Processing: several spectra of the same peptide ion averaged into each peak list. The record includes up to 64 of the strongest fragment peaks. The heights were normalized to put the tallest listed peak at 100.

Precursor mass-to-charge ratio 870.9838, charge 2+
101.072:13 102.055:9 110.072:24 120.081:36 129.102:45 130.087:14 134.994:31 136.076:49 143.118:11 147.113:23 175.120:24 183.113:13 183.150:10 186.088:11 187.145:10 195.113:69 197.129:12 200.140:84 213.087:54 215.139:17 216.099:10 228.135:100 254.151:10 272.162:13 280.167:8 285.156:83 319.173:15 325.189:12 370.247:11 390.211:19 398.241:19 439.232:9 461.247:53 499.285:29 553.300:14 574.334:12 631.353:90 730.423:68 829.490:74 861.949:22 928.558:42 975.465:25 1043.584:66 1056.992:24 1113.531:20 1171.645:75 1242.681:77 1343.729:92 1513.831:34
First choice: NIGLTAQDVVVGIAASGR 99%
Explained intensity: 69%; Bond coverage: 15 of 17
Peak labels:
101.072	immonium Q
175.120	y1
187.145	internal LT-CO
197.129	internal LT-H2O
200.140	a2
215.139	internal LT
216.099	internal ASG
228.135	b2
254.151	internal GLT-H2O
272.162	internal GLT
285.156	b3
319.173	y3
370.247	a4
390.211	y4
398.241	b4
461.247	y5
499.285	b5
553.300	b6-NH3
574.334	y6
631.353	y7
730.423	y8
829.490	y9
928.558	y10
1043.584	y11
1171.645	y12
1242.681	y13
1343.729	y14
1513.831	y16

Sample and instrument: The origin of the sample is Escherichia coli. Fragmentation was done with HCD.